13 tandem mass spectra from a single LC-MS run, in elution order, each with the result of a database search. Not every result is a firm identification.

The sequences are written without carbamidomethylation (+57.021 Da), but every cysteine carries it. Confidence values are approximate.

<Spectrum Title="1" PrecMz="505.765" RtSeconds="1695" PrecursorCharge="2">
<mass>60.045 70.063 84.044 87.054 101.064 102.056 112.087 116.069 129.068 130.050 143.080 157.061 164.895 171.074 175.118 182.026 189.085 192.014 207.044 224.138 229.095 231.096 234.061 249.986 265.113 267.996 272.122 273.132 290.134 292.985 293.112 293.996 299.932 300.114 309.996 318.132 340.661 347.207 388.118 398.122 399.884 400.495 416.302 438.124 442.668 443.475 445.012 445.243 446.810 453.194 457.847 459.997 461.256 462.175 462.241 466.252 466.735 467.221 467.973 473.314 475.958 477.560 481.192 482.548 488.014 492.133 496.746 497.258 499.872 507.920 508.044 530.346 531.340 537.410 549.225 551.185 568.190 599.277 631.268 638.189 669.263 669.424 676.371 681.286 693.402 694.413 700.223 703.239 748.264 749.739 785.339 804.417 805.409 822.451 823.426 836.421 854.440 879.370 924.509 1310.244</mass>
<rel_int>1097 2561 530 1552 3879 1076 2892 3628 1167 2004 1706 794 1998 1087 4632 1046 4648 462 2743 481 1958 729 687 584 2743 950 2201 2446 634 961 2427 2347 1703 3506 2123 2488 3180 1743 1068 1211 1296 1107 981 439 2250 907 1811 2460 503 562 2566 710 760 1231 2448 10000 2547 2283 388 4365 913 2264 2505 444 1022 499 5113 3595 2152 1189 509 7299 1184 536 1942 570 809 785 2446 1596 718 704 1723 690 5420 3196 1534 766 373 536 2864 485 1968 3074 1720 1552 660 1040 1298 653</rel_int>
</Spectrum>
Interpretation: STEYGGLKR - secure, 99%
Molecular formula: C43H71N13O15; Theoretical neutral mass: 1009.5193 Da; Protein: Small ribosomal subunit protein eS19 (rps19R, I3R5X7); Location: 72-80; Cleavage: one end was not made by the enzyme
Fragment ions: 175.12 [y1]; 416.30 [y3]; 473.31 [y4]; 530.35 [y5]; 693.40 [y6]; 347.21 [y6++]; 822.45 [y7]; 189.09 [b2]; 318.13 [b3]; 481.19 [b4]; 836.42 [b8]; 676.37 [y6-NH3]; 805.41 [y7-NH3]; 171.07 [b2-H2O]; 300.11 [b3-H2O]; 60.05 [a1]; 290.13 [a3]; 497.26 [parent-NH3++]; 84.04 [Imm-E-H2O]; 102.06 [Imm-E]; 112.09 [Imm-R-NH3]

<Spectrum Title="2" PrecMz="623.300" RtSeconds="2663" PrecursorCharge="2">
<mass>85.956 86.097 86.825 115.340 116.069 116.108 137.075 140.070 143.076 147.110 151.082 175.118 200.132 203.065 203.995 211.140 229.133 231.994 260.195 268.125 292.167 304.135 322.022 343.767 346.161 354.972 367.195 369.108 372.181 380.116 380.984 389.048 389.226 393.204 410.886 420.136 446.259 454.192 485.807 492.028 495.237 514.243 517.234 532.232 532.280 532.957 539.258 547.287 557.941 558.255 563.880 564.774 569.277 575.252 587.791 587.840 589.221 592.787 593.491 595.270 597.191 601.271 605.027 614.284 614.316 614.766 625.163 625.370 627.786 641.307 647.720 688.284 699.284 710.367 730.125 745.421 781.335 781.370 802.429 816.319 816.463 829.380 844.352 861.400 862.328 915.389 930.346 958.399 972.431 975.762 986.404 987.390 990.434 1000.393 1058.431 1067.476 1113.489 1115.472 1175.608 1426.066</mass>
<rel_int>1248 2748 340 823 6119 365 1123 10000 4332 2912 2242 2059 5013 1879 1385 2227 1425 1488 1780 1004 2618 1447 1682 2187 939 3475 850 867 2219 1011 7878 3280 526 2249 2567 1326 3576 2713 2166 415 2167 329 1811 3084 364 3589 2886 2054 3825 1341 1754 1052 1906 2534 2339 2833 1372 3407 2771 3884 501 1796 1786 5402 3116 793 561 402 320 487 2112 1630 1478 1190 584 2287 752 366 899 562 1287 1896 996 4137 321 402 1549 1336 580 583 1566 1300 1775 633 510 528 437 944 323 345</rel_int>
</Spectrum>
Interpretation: AAIEEYGTELK + a sodium ion in place of a proton (+21.982 Da) (site open) - uncertain, 40%
Fragment ions: 147.11 [y1]; 260.20 [y2]; 710.37 [y6]; 861.40 [y7]; 990.43 [y8]; 699.28 [b6]; 986.40 [b9]; 972.43 [y8-H2O]; 367.20 [b4-H2O]; 86.10 [Imm-L/I]

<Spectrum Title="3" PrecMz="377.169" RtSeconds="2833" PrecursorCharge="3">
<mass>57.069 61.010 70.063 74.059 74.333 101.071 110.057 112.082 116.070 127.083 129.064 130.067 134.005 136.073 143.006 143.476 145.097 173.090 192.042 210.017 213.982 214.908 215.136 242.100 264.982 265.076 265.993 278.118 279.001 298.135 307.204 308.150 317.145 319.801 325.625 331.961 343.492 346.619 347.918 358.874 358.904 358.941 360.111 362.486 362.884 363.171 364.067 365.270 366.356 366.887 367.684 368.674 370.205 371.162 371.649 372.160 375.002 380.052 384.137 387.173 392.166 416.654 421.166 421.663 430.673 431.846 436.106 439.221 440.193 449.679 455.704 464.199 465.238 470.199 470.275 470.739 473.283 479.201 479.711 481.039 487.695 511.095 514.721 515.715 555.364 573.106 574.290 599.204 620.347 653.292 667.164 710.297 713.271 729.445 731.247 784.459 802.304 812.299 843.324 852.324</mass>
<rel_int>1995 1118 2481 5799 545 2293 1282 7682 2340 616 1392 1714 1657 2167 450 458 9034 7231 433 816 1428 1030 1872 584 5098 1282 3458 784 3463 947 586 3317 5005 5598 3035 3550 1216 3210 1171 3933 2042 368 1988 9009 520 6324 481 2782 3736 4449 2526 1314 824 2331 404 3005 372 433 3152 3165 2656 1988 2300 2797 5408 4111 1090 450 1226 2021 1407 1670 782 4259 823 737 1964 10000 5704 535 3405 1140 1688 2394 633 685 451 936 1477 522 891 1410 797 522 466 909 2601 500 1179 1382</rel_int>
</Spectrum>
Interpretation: TAPSDFLQGR with a calcium ion in place of two protons (+37.947 Da); the site is not settled - probable, 90%
Fragment ions: 473.28 [y4]; 620.35 [y5]; 387.17 [y6++]; 430.67 [y7++]; 479.20 [y8++]; 514.72 [y9++]; 173.09 [b2]; 843.32 [y7-NH3]; 470.20 [y8-H2O++]; 74.06 [a1]; 145.10 [a2]; 371.16 [parent-H2O+++]; 70.06 [Imm-P]; 101.07 [Imm-Q]

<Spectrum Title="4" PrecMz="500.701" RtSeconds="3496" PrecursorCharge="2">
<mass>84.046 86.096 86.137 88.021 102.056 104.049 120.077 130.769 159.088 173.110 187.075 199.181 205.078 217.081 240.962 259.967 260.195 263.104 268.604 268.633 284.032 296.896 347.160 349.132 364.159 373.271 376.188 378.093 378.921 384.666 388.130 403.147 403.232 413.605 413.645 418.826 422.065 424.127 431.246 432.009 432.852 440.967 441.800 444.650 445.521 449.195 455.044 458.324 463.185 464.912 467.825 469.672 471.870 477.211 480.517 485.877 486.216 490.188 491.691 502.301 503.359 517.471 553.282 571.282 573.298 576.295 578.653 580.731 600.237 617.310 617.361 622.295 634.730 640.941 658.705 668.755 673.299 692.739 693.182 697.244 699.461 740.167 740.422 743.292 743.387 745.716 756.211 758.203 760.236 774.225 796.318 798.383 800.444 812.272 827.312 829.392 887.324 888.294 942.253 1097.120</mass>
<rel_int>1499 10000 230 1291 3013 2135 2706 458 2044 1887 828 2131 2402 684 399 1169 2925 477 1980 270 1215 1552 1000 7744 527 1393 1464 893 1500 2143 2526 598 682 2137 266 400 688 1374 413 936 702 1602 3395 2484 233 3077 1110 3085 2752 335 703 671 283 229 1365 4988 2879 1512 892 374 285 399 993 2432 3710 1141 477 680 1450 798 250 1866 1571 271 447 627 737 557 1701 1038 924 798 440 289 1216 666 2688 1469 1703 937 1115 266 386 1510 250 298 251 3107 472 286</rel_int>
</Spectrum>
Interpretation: LLDAMDVEG with a calcium ion in place of two protons (+37.947 Da) (unlocalised) - uncertain, 45%
Fragment ions: 205.08 [y2]; 774.23 [y7]; 887.32 [y8]; 697.24 [b6]; 796.32 [b7]; 187.08 [y2-H2O]; 756.21 [y7-H2O]; 199.18 [a2]; 491.69 [parent-H2O++]; 86.10 [Imm-L/I]; 102.06 [Imm-E]; 104.05 [Imm-M]

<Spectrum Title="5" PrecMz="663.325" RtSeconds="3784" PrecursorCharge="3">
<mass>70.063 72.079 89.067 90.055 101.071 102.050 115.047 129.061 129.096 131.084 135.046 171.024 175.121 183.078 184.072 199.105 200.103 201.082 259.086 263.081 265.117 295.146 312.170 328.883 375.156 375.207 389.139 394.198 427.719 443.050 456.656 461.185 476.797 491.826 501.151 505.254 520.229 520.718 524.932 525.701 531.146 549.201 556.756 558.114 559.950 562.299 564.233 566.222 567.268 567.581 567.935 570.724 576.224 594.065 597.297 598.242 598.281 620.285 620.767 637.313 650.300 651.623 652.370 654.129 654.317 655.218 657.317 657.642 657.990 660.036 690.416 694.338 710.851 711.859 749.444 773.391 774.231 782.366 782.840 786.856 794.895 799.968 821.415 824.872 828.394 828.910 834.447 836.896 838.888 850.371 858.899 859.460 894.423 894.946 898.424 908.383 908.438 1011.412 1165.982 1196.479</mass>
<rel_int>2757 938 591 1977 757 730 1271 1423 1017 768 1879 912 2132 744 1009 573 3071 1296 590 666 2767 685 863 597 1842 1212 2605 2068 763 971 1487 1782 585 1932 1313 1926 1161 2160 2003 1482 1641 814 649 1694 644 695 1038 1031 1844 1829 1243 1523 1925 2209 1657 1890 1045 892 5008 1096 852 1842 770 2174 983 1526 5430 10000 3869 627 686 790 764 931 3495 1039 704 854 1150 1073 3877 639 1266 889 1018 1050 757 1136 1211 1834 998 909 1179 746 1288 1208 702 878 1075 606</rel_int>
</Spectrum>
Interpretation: no reliable match

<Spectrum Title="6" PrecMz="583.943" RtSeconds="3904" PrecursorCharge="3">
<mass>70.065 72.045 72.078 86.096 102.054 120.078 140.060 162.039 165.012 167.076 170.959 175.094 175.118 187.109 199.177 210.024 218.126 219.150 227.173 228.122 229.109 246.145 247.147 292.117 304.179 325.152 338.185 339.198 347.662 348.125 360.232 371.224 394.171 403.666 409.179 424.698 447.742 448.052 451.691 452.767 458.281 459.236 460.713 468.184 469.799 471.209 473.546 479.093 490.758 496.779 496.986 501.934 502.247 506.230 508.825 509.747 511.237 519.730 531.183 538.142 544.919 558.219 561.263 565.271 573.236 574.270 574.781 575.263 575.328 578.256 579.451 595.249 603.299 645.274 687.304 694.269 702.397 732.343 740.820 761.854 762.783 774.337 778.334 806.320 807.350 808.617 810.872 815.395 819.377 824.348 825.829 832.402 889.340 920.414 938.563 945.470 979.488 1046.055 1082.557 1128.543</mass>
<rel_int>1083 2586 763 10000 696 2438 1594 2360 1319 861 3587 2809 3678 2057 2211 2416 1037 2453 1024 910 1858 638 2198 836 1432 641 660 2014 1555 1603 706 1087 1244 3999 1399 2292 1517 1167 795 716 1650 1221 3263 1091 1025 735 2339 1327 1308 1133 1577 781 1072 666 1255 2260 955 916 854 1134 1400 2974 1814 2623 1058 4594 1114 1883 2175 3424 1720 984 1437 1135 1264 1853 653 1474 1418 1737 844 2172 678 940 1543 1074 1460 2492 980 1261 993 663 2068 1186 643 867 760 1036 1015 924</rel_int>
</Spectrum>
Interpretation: INSQPVELVEPEMAR with a calcium ion in place of two protons (+37.947 Da) (unlocalised) - outside chance, 35%
Fragment ions: 175.12 [y1]; 506.23 [y4]; 603.30 [y5]; 732.34 [y6]; 761.85 [y13++]; 806.32 [b7]; 70.07 [Imm-P]; 72.08 [Imm-V]; 86.10 [Imm-L/I]; 102.05 [Imm-E]

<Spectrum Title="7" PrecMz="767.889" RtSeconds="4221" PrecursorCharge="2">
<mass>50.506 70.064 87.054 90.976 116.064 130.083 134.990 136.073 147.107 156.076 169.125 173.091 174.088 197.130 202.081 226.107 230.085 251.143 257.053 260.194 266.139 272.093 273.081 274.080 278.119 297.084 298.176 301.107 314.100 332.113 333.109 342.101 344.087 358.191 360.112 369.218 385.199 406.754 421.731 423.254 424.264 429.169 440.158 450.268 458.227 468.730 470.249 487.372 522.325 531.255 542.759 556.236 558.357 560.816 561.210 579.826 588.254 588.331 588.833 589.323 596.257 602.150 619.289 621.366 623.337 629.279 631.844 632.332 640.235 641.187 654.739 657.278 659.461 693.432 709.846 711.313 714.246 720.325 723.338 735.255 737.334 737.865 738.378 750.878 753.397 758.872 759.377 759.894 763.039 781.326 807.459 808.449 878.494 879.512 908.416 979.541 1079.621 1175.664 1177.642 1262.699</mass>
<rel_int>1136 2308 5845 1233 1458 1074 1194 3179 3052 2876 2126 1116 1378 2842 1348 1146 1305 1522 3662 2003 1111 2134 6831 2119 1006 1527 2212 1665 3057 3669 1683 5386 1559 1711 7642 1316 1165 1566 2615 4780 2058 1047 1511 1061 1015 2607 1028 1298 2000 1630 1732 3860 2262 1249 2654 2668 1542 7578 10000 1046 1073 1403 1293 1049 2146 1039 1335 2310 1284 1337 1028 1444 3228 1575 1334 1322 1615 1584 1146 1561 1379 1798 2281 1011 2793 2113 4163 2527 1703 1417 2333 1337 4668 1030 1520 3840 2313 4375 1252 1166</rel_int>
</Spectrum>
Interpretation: [Carbamyl]-DNSPVTADAVVYIK - probable, 90%
Molecular formula: C67H107N17O24; Theoretical neutral mass: 1533.7675 Da; Protein: Phosphoesterase (hflC, I3R2N0); Location: 89-102
Fragment ions: 260.19 [y2]; 423.25 [y3]; 522.33 [y4]; 807.46 [y7]; 878.49 [y8]; 979.54 [y9]; 1175.66 [y11]; 588.33 [y11++]; 1262.70 [y12]; 631.84 [y12++]; 273.08 [b2]; 360.11 [b3]; 556.24 [b5]; 657.28 [b6]; 130.08 [y1-NH3]; 579.83 [y11-NH3++]; 623.34 [y12-NH3++]; 342.10 [b3-H2O]; 332.11 [a3]; 758.87 [parent-H2O++]; 759.38 [parent-NH3++]; 298.18 [int. PVT]; 70.06 [Imm-P]; 87.05 [Imm-N]; 136.07 [Imm-Y]; 588.83 [y11++ iso1]

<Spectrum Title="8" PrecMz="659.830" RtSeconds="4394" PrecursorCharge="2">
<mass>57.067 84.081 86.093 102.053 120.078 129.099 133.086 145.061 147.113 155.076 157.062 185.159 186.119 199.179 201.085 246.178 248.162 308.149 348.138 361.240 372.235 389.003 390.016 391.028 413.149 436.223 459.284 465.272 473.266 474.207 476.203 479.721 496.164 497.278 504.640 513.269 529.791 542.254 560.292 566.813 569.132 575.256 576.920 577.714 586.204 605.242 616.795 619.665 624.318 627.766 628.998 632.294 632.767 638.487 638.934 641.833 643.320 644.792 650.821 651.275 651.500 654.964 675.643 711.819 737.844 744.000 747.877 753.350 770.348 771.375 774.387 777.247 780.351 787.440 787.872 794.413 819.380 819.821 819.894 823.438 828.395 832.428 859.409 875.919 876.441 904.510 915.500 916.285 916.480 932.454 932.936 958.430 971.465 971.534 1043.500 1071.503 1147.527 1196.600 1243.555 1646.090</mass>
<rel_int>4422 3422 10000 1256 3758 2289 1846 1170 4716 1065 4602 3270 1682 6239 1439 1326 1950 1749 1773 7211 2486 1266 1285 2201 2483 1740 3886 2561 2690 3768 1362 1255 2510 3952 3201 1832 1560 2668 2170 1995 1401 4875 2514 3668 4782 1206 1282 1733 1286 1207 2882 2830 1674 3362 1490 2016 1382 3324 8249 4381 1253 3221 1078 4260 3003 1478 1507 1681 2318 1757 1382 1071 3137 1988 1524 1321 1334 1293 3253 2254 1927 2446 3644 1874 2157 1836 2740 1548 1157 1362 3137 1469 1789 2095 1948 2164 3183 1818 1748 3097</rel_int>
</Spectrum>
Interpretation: no reliable match

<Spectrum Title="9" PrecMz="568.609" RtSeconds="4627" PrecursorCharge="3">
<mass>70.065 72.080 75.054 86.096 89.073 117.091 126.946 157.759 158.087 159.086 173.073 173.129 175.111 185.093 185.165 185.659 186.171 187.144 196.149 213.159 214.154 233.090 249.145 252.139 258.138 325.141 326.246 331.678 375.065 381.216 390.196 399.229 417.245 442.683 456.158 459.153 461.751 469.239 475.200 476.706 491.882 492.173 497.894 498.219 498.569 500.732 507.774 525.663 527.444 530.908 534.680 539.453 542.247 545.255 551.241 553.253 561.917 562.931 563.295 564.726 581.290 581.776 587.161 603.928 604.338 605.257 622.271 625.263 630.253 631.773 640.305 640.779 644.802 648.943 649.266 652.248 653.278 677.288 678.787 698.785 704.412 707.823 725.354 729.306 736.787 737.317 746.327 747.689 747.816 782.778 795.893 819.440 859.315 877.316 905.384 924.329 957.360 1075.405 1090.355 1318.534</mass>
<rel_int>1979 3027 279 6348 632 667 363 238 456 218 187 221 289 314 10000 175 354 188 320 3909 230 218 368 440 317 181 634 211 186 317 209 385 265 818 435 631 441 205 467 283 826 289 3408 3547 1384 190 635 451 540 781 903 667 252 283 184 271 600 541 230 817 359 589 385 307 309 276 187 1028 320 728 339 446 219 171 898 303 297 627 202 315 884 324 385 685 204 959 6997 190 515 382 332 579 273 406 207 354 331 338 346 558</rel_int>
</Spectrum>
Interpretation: no peptide assigned

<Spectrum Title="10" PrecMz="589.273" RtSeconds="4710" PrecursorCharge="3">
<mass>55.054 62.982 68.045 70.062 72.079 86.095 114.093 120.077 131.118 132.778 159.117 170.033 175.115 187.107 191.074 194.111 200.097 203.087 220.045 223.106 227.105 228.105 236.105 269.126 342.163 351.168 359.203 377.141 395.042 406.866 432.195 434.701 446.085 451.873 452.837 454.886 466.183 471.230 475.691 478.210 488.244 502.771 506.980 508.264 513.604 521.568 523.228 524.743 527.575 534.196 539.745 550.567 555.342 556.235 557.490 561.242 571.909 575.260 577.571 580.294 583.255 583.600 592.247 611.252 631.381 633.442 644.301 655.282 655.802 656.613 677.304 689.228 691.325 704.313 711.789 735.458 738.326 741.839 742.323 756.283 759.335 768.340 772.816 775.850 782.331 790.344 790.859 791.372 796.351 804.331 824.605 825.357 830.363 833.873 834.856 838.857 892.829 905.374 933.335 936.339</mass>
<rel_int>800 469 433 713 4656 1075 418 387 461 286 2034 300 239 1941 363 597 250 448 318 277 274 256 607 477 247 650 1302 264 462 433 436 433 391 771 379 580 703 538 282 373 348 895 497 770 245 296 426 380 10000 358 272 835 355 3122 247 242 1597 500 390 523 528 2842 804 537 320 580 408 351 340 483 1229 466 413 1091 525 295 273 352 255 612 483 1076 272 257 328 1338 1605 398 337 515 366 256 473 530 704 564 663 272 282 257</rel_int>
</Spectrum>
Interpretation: VSPEAVLQWTEEPSR with a calcium ion in place of two protons (+37.947 Da) (unlocalised) - probable, 90%
Protein: Extracellular solute-binding protein (rbsB-2, I3R826); Location: 311-325
Fragment ions: 359.20 [y3]; 488.24 [y4]; 756.28 [y6]; 592.25 [y9++]; 677.30 [y11++]; 741.84 [y12++]; 790.34 [y13++]; 833.87 [y14++]; 187.11 [b2]; 583.26 [y9-H2O++]; 825.36 [y14-NH3++]; 583.60 [parent-NH3+++]; 72.08 [Imm-V]; 86.10 [Imm-L/I]

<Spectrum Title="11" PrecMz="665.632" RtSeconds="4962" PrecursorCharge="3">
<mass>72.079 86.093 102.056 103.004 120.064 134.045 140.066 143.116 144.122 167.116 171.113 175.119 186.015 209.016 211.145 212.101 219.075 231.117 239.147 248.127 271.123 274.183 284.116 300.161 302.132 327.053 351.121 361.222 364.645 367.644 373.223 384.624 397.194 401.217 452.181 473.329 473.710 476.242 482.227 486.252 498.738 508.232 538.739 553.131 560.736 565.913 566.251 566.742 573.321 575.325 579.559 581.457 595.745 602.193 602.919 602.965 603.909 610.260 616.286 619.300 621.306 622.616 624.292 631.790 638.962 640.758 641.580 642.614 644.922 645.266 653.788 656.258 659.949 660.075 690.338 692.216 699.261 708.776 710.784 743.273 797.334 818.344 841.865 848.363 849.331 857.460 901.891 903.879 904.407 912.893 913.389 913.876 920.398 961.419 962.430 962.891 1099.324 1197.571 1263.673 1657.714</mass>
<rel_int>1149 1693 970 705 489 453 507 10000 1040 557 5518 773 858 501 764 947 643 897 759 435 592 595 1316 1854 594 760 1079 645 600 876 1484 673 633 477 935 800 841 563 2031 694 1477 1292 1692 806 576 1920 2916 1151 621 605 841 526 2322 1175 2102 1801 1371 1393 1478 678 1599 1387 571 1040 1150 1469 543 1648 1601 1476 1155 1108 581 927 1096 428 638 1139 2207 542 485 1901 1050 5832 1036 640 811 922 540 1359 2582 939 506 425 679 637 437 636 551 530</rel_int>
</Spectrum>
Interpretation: AVEPLADVLEDDDVDSVR with a calcium ion in place of two protons (+37.947 Da); the site is not settled - probable, 90%
Protein: HEAT repeat domain-containing protein (HFX_1018, I3R3C6); Location: 351-368
Fragment ions: 175.12 [y1]; 274.18 [y2]; 361.22 [y3]; 476.24 [y4]; 575.33 [y5]; 690.34 [y6]; 920.40 [y8]; 848.36 [y15++]; 565.91 [y15+++]; 912.89 [y16++]; 962.43 [y17++]; 171.11 [b2]; 452.18 [y8-NH3++]; 699.26 [y12-NH3++]; 903.88 [y16-H2O++]; 143.12 [a2]; 659.95 [parent-NH3+++]; 302.13 [int. VDS]; 72.08 [Imm-V]; 102.06 [Imm-E]; 566.25 [y15+++ iso1]; 913.39 [y16++ iso1]

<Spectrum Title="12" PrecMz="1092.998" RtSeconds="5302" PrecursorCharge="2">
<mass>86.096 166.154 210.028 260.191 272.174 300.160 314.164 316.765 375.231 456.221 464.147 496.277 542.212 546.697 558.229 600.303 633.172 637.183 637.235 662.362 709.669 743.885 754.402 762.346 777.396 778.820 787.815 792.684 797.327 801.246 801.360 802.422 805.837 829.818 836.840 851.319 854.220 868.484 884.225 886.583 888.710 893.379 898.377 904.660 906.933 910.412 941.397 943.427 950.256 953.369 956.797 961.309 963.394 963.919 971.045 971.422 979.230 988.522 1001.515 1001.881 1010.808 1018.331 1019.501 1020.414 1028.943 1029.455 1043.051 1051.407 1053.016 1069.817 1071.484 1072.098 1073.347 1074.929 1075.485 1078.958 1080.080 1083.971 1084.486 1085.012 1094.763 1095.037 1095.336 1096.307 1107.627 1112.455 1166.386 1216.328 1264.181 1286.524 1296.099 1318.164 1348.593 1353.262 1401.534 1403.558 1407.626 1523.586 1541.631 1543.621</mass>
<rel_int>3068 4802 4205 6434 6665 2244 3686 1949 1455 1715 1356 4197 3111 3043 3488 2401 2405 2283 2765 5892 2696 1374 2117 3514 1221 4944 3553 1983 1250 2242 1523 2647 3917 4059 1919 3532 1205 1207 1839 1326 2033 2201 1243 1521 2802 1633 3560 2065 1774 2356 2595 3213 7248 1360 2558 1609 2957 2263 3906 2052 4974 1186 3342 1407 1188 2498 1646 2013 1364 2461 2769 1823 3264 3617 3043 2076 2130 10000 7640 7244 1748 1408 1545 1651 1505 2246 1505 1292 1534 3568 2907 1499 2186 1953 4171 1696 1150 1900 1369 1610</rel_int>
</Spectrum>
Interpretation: LWLATQADNDEIDSLSDLK and a calcium ion in place of two protons (+37.947 Da), position not fixed by the fragments - uncertain, 40%
Fragment ions: 375.23 [y3]; 662.36 [y6]; 777.40 [y7]; 1286.52 [y11]; 943.43 [y17++]; 1001.52 [y9-H2O]; 272.17 [a2]; 1084.49 [parent-NH3++]; 86.10 [Imm-L/I]

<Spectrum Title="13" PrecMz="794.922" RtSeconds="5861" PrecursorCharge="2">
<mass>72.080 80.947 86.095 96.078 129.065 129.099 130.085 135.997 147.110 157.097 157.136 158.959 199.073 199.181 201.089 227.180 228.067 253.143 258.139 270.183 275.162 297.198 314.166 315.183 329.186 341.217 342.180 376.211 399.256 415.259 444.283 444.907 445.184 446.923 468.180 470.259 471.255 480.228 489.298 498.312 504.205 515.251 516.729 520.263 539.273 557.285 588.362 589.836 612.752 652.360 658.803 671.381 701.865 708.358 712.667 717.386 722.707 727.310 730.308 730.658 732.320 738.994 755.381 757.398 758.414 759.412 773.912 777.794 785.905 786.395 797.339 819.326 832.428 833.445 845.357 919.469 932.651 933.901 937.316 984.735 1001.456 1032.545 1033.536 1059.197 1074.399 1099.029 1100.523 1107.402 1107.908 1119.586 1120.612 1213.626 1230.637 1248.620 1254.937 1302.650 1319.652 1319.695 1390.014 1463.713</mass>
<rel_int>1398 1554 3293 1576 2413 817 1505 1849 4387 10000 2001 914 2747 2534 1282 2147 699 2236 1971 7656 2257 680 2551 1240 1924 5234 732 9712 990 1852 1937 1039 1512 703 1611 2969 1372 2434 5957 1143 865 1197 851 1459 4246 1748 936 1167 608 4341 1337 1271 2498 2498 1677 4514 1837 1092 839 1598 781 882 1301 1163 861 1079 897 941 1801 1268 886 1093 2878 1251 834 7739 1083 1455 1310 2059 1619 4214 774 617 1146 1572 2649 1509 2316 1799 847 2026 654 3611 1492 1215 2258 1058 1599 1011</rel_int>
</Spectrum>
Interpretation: [Carbamyl]-ILAESLSDEVLTQK - probable, 90%
Molecular formula: C68H117N17O26; Theoretical neutral mass: 1587.8356 Da; Protein: Membrane protease subunit, stomatin/prohibitin (hflC, I3R0Y1); Location: 252-265
Fragment ions: 147.11 [y1]; 376.21 [y3]; 489.30 [y4]; 588.36 [y5]; 832.43 [y7]; 919.47 [y8]; 1032.55 [y9]; 1119.59 [y10]; 1248.62 [y11]; 1319.65 [y12]; 157.10 [b1]; 270.18 [b2]; 341.22 [b3]; 470.26 [b4]; 557.29 [b5]; 757.40 [b7]; 1001.46 [b9]; 1100.52 [b10]; 1213.63 [b11]; 130.09 [y1-NH3]; 258.14 [y2-NH3]; 1230.64 [y11-H2O]; 1302.65 [y12-NH3]; 708.36 [y13-NH3++]; 539.27 [b5-H2O]; 652.36 [b6-H2O]; 129.10 [a1]; 785.91 [parent-H2O++]; 786.40 [parent-NH3++]; 314.17 [int. LAE]; 72.08 [Imm-V]; 86.10 [Imm-L/I]

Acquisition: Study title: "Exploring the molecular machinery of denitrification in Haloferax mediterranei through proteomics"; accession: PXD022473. Sample origin: Haloferax mediterranei ATCC 33500. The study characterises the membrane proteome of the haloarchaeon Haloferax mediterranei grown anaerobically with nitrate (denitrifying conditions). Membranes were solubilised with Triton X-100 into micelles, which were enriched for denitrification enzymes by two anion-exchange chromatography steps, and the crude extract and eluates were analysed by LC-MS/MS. Membrane pellet solubilised with Triton X-100, enriched by DEAE-Sepharose then Q-Sepharose; TCA precipitation, reduction, alkylation, trypsin in-solution digestion, C18 desalting; Agilent 1290 LC with AdvanceBio peptide mapping column, 6550 QTOF, positive ESI, Auto MS/MS top 20. Sample conditions: strain: R-4 (ATCC 33500); material: membrane fraction (detergent micelles); genotype: wild type; treatment: anaerobic with 50 mM nitrate (denitrifying); time: 6 days anaerobic incubation; medium: 20% salt water with 0.5% yeast extract; extract: Triton X-100 solubilised membrane proteins; method: reversed-phase peptide LC, positive ESI QTOF, Auto MS/MS. Peptides were generated by digestion with trypsin. Method used for fragmentation: CID.